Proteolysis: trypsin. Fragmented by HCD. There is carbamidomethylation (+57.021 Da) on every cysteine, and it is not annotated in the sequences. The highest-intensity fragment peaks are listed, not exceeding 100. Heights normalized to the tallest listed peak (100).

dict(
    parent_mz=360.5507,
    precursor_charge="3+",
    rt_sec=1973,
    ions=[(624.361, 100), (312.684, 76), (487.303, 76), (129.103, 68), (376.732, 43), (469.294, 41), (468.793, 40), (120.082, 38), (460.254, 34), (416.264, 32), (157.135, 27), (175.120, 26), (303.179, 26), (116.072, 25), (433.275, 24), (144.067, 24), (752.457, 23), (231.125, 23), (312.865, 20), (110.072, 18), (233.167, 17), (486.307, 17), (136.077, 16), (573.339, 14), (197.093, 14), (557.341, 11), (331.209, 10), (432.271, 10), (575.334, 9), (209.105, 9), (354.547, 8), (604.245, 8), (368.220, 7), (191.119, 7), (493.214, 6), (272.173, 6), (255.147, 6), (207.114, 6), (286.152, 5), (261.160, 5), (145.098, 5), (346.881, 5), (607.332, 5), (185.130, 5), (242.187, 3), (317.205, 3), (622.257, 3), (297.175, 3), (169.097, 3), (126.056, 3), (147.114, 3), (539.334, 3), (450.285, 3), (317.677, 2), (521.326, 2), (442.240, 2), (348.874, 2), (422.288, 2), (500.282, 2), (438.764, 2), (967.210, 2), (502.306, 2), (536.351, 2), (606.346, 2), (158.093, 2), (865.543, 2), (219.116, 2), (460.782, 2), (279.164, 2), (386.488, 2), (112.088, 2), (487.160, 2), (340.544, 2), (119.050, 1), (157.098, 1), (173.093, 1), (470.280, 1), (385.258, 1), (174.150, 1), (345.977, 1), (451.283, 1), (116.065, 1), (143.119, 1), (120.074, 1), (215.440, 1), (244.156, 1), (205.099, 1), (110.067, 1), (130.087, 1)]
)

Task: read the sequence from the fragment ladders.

Neutral mass 1078.630 Da (precursor m/z 360.5507, 3+).

From the C-terminus, the y series, with water plus one proton (19.018) as its origin:
y1 175.120: +156.102 = R
y2 303.179: +128.059 = Q
y3 416.264: +113.085 = L/I
y4 487.303: +71.039 = A
y5 624.361: +137.058 = H
y6 752.457: +128.096 = K
y7 865.543: +113.086 = L/I
Intact peptide (MH+) less the final y ion: 214.09 = maybe D + V; order not shown

These singly charged ions give only part of the sequence: (214.09 Da)LKHALQR. L = Leu or Ile.

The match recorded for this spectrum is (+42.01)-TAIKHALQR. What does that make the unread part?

(+42.01)-TA weighs 214.095, for the gap of 214.09.
The whole peptide comes to 1078.625 Da, against 1078.630 measured.

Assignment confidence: 0.99
Assigned peaks: 110.072 imm H, 112.088 imm R-17, 116.072 a1, 144.067 b1, 157.135 int(AI-28), 158.093 y1-17, 175.120 y1, 185.130 int(AI), 197.093 b2-18, 209.105 int(HA), 242.187 int(IK), 244.156 y4(2+), 286.152 y2-17, 297.175 b5(2+), 303.179 y2, 312.684 y5(2+), 312.865 y8(3+), 354.547 p-18(3+), 368.220 y6-17(2+), 376.732 y6(2+), 416.264 y3, 433.275 y7(2+), 450.285 int(AIKH), 468.793 y8(2+), 469.294 y4-18, 470.280 y4-17, 487.303 y4, 575.334 b5-18, 607.332 y5-17, 624.361 y5, 752.457 y6, 865.543 y7